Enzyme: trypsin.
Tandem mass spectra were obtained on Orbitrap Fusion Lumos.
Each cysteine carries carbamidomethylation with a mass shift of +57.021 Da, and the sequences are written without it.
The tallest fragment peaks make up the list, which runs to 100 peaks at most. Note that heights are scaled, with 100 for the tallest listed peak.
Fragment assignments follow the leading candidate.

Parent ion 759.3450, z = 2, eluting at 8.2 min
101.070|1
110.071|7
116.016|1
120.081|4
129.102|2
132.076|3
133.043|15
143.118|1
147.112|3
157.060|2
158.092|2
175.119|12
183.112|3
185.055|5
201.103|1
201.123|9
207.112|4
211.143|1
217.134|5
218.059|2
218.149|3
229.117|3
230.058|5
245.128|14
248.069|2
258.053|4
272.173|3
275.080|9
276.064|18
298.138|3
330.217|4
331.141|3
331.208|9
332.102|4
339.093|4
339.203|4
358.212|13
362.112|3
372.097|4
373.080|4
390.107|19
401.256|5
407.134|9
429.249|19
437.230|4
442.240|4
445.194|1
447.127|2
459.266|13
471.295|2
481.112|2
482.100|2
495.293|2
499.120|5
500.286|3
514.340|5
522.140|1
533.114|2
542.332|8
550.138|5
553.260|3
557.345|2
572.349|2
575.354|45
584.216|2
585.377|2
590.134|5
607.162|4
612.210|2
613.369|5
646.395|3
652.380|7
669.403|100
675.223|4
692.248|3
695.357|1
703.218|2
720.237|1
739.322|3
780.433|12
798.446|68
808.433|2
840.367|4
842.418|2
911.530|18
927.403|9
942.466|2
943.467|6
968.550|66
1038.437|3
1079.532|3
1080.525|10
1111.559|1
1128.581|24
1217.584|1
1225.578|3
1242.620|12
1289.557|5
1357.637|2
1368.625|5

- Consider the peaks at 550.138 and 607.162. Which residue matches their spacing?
  The gap amounts to 57.024; the matching residue is glycine (G) at residue mass 57.021.

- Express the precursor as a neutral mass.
  1516.675 Da; that is (m/z − 1.00728) times 2.

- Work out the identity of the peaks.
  {"imm(Q)": 101.07, "a1": 133.04, "y1-17": 158.09, "y1": 175.12, "int PI": 211.14, "int CG": 218.06, "a2": 248.07, "b2-18": 258.05, "int NC": 275.08, "b2": 276.06, "int CGI": 331.14, "y3": 331.21, "int NCG": 332.10, "int PIQ": 339.20, "a3": 362.11, "b3-18": 372.10, "b3-17": 373.08, "b3": 390.11, "y4-17": 442.24, "int DNCG": 447.13, "y4": 459.27, "int PIQGV": 495.29, "a4": 522.14, "b4-17": 533.11, "b4": 550.14, "y5": 572.35, "b5-17": 590.13, "b5": 607.16, "y6-17": 652.38, "y6": 669.40, "a6": 692.25, "b6-17": 703.22, "b6": 720.24, "y7-18": 780.43, "y7": 798.45, "y8": 911.53, "y9": 968.55, "y10-17": 1111.56, "y10": 1128.58, "y11": 1242.62}

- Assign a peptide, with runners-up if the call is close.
  CDNCGIEPIQGVR (0.99)